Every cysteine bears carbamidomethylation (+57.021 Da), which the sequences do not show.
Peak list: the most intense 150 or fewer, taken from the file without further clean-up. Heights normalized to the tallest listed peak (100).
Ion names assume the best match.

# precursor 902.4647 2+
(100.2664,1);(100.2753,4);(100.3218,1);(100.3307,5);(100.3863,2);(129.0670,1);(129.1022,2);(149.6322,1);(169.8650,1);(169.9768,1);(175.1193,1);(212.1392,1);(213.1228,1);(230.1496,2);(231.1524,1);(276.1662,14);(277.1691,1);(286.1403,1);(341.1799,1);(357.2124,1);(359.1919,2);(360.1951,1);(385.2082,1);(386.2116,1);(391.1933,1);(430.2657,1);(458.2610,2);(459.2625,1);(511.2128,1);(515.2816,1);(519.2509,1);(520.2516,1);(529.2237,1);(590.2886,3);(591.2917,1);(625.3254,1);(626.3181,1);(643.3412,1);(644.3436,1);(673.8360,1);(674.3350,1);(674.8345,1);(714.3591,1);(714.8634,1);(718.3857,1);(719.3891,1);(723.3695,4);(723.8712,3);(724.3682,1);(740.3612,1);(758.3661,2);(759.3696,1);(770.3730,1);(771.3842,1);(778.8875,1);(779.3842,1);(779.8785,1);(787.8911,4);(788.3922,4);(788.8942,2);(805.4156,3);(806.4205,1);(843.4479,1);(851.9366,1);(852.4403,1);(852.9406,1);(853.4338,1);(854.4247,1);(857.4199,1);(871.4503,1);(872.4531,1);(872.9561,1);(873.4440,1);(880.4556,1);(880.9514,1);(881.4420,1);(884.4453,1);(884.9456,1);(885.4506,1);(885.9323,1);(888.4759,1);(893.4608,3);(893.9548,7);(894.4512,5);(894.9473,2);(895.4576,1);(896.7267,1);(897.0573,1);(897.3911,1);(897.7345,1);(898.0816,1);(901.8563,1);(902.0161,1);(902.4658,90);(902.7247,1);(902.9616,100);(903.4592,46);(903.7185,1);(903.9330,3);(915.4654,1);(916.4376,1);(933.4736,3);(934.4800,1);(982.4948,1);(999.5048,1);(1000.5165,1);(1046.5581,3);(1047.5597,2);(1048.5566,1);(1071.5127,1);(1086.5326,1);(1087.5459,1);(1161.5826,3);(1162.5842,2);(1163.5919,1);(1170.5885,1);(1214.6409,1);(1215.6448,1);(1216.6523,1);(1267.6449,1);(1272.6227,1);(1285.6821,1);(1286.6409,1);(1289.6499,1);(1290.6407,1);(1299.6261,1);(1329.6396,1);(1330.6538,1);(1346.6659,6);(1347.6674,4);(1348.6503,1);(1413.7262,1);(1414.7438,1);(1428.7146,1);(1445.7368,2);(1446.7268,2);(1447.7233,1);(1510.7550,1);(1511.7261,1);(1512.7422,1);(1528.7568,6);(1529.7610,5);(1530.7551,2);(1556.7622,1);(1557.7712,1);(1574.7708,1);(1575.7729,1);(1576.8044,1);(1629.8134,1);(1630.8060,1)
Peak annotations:
m/z 902.9616: precursor++ 13C
m/z 902.4658: precursor++
m/z 903.4592: precursor++ 13C2
m/z 276.1662: y2
m/z 893.9548: precursor-NH3++
m/z 1528.7568: b14
m/z 1346.6659: y12
m/z 894.4512: precursor-NH3++ 13C
m/z 1529.7610: b14 13C
m/z 787.8911: y14++
m/z 788.3922: y14++ 13C
m/z 1347.6674: y12 13C
m/z 723.3695: y13++
m/z 893.4608: precursor-H2O++
m/z 1046.5581: y9
m/z 723.8712: y13++ 13C
m/z 1161.5826: y10
m/z 933.4736: y8
m/z 805.4156: y7
m/z 590.2886: y5
m/z 758.3661: b7
m/z 359.1919: b3
m/z 458.2610: b4
m/z 230.1496: b2
m/z 1445.7368: y13
m/z 894.9473: precursor-NH3++ 13C2
m/z 1047.5597: y9 13C
m/z 1162.5842: y10 13C
m/z 1530.7551: b14 13C2
m/z 788.8942: y14++ 13C2
m/z 871.4503: b8
m/z 277.1691: y2 13C
m/z 1574.7708: y14
m/z 1214.6409: b11
m/z 1289.6499: y11
m/z 934.4800: y8 13C
m/z 175.1193: y1
m/z 673.8360: y12++
m/z 1575.7729: y14 13C
m/z 999.5048: b9
m/z 519.2509: y4
m/z 391.1933: y3
m/z 643.3412: b6
m/z 806.4205: y7 13C
m/z 851.9366: y15++
m/z 1215.6448: b11 13C
m/z 759.3696: b7 13C
m/z 718.3857: y6
m/z 724.3682: y13++ 13C2
m/z 778.8875: y14-H2O++
m/z 779.3842: y14-H2O++ 13C
m/z 852.4403: y15++ 13C
m/z 674.3350: y12++ 13C
m/z 872.4531: b8 13C
m/z 591.2917: y5 13C
m/z 1000.5165: b9 13C
m/z 341.1799: b3-H2O
m/z 1285.6821: b12
m/z 515.2816: b5
m/z 459.2625: b4 13C
m/z 430.2657: a4
m/z 1413.7262: b13
m/z 1086.5326: b10
m/z 286.1403: internal EVG
m/z 1329.6396: y12-NH3
m/z 360.1951: b3 13C
m/z 1511.7261: b14-NH3
m/z 212.1392: b2-H2O
m/z 719.3891: y6 13C
m/z 626.3181: b6-NH3
m/z 644.3436: b6 13C
m/z 1512.7422: b14-NH3 13C
m/z 520.2516: y4 13C
m/z 1629.8134: b15
m/z 1048.5566: y9 13C2
m/z 852.9406: y15++ 13C2
m/z 854.4247: b8-NH3
m/z 1163.5919: y10 13C2
m/z 1630.8060: b15 13C
m/z 1557.7712: y14-H2O 13C
m/z 213.1228: b2-NH3
m/z 1272.6227: y11-NH3
m/z 714.8634: y13-NH3++
m/z 231.1524: b2 13C
m/z 1510.7550: b14-H2O
m/z 625.3254: b6-H2O
m/z 1216.6523: b11 13C2
m/z 915.4654: y8-H2O
m/z 674.8345: y12++ 13C2
m/z 1556.7622: y14-H2O
m/z 1330.6538: y12-NH3 13C
m/z 1428.7146: y13-NH3
m/z 714.3591: y13-H2O++
m/z 357.2124: internal KEV
m/z 740.3612: b7-H2O
Leading candidate: TKEVGQDIQSKAQDTR (very high)
Mods: none | Molecular formula: C73H126N24O29 | Calculated mass: 1802.9123 Da | Explained intensity: 91% | Cleavages seen: 15 of 15

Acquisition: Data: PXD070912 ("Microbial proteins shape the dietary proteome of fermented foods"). The sample: material: tempeh; extract: SDS lysate, S-Trap tryptic peptides. The peptides come from proteins digested with trypsin. Spectra were acquired by HCD fragmentation; the instrument was Orbitrap Exploris 480.